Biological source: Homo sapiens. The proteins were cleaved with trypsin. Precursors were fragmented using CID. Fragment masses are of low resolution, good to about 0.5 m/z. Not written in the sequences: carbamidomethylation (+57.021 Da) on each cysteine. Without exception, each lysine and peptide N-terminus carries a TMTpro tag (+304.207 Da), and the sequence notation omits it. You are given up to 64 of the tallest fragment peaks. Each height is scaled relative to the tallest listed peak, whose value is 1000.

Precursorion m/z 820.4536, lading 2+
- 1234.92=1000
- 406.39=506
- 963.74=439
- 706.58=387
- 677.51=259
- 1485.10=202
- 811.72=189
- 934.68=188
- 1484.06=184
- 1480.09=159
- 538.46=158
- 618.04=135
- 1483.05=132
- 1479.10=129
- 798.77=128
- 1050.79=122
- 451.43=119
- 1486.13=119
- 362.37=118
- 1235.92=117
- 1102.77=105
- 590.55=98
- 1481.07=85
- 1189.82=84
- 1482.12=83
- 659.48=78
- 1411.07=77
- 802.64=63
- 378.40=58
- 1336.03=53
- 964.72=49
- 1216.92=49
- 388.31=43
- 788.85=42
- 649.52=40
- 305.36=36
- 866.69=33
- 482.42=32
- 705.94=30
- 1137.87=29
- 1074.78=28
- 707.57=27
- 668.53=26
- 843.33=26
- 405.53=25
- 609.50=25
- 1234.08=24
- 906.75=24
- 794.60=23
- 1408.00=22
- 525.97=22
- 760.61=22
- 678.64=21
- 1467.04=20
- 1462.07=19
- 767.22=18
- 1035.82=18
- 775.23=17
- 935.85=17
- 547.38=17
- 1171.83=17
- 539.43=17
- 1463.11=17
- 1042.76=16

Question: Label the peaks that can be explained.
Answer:
451.43,y1
538.46,y2
609.50,y3
706.58,y4
866.69,y5
963.74,y6
482.42,y6^2
1050.79,y7
525.97,y7^2
1137.87,y8
1234.92,y9
618.04,y9^2
406.39,b1
590.55,b3
677.51,b4
934.68,b6
1102.77,b8
1189.82,b9
1216.92,y9-H2O
659.48,b4-H2O
1171.83,b9-H2O
378.40,a1
649.52,a4
906.75,a6
1074.78,a8
811.72,precursor-H2O^2
539.43,y2 M+1
678.64,b4 M+1
707.57,y4 M+1
935.85,b6 M+1
964.72,y6 M+1
1235.92,y9 M+1

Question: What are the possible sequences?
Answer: TPSSPCPASK
Conf.: 99%
Competing matches: none

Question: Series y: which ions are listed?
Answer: y1, y2, y3, y4, y5, y6, y7, y8 and y9.

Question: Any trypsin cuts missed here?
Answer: No missed sites.

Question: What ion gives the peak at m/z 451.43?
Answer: m/z: 451.43 | Ion: y1 | Description: the last residue (K), charge 1+